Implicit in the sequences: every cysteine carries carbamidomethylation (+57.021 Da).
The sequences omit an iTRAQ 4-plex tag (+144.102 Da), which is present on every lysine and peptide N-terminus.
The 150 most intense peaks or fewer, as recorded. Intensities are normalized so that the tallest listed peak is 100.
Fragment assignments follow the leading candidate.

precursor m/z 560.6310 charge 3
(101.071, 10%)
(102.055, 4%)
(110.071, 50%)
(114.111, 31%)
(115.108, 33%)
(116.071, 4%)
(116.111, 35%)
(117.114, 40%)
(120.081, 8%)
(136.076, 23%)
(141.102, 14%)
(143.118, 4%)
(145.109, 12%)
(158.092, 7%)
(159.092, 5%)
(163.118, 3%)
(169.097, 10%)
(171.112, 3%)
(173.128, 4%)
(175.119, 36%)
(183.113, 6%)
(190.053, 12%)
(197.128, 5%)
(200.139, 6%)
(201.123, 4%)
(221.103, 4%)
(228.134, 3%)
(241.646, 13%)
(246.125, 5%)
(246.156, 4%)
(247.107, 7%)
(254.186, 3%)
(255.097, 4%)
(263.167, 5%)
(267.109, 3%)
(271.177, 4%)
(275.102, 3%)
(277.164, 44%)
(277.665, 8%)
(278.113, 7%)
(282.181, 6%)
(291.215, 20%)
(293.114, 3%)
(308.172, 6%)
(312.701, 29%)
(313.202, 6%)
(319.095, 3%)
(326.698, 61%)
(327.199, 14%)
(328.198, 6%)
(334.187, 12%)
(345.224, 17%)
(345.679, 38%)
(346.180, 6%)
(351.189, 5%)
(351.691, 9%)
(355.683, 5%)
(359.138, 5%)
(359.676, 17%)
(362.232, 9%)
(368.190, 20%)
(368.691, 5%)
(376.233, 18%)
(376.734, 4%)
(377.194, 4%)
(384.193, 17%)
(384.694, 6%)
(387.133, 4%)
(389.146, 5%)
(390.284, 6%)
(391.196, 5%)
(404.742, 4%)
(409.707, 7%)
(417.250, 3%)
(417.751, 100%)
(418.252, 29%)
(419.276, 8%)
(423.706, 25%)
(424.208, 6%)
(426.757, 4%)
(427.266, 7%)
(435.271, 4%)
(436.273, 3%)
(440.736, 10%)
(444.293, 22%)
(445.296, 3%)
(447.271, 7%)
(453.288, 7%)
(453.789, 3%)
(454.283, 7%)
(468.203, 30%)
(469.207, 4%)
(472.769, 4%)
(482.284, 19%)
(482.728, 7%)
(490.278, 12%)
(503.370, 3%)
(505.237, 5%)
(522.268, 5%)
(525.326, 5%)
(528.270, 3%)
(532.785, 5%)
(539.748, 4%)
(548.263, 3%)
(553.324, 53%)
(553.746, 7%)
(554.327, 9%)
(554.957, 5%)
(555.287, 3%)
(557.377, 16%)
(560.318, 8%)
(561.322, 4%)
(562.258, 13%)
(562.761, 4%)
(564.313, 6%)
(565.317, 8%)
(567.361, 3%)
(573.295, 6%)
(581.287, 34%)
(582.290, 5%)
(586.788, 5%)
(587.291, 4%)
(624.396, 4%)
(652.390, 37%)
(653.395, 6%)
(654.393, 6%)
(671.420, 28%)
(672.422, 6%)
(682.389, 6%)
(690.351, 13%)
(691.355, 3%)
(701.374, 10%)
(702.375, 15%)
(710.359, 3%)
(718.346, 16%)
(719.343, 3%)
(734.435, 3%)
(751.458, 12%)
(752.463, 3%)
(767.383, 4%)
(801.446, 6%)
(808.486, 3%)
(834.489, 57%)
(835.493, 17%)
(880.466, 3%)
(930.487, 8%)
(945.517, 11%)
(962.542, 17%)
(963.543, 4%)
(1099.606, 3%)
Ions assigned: 175.12 y(1) +R, 345.22 y(3) +GL, 444.29 y(4) +V, 557.38 y(5) +I, 671.42 y(6) +N, 834.49 y(7) +Y, 962.54 y(8) +Q, 1099.61 y(9) +H, 308.17 b(1) +Y, 468.20 b(2) +C, 581.29 b(3) +L, 718.35 b(4) +H, 359.68 b(4)(2+), 423.71 b(5)(2+) +Q, 505.24 b(6)(2+) +Y, 562.26 b(7)(2+) +N, 158.09 y(1)-17, 271.18 y(2)-17, 328.20 y(3)-17, 427.27 y(4)-17, 945.52 y(8)-17, 553.75 b(7)-17(2+), 690.35 a(4), 554.96 precursor-17(3+), 143.12 GL-28 internal, 171.11 GL internal, 200.14 NI-28 internal, 228.13 NI internal, 278.11 YN internal, 391.20 YNI internal, 101.07 immonium Q, 110.07 immonium H, 136.08 immonium Y, 145.11 intact tag, 114.11 reporter ion, 115.11 reporter ion, 116.11 reporter ion, 117.11 reporter ion, 424.21 b(5)(2+) 13C, 445.30 y(4) 13C, 469.21 b(2) 13C, 555.29 precursor-17(3+) 13C, 562.76 b(7)(2+) 13C, 582.29 b(3) 13C, 672.42 y(6) 13C, 691.36 a(4) 13C, 719.34 b(4) 13C, 835.49 y(7) 13C, 963.54 y(8) 13C
Best hit: YCLHQYNIVGLR (99%)
Mods: only the fixed ones
Calculated monoisotopic mass: 1678.8735 Da
Mass error: -1.4 ppm
Share of listed intensity explained: 42%
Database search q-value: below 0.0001
Precursor neutral mass: 1678.871 Da
Stretches of unproven order: G10-L11

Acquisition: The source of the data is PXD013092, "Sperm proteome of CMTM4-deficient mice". The sample material stems from Mus musculus. Digested with trypsin. For these measurements the instrument was Q Exactive.